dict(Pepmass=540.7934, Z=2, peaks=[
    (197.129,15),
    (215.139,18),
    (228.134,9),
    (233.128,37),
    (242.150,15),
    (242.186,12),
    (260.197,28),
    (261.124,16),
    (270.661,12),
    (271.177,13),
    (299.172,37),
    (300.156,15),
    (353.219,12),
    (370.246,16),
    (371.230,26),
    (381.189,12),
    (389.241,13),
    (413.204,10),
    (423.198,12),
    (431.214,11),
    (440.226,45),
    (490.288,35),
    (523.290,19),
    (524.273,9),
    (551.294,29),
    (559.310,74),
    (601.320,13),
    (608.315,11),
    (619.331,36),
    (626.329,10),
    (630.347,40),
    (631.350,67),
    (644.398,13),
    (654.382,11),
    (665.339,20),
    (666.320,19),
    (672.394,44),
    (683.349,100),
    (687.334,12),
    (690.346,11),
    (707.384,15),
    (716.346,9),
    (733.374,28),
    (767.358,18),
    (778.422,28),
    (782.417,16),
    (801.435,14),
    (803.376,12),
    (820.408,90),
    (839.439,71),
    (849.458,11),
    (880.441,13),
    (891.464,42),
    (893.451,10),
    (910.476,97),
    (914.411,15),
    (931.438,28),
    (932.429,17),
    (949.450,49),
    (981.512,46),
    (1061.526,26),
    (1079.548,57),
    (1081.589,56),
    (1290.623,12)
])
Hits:
1) VAAGVGSVHGIN	99%
Modifications: none
Monoisotopic mass: 1079.5724 Da
Mass error: -0.1 ppm
Explained intensity: 33%
Bond coverage: 8 of 11
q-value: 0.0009
Protein: Protein CASP (COY1, P34237)
Protein positions: 667-678
Organism: Saccharomyces cerevisiae
Neutral mass: 1079.572 Da
Specificity: one end was not made by the enzyme
Peaks accounted for:
y4	440.23
y6	626.33
y7	683.35
y8	782.42
y9	839.44
y10	910.48
y11	981.51
b3	242.15
b4	299.17
b9	778.42
y2-H2O	228.13
y4-NH3	423.20
y6-H2O	608.32
y7-H2O	665.34
y7-NH3	666.32
y10-NH3	893.45
a4	271.18
int(GSVH)	381.19

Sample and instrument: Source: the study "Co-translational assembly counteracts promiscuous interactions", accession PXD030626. The biological source of the sample is Saccharomyces cerevisiae. Sample conditions: material: affinity pull-down eluate. Enzyme used for proteolysis: trypsin. The instrument used was Orbitrap Fusion Lumos. Charge deconvolution was applied to those fragments whose charge was readable.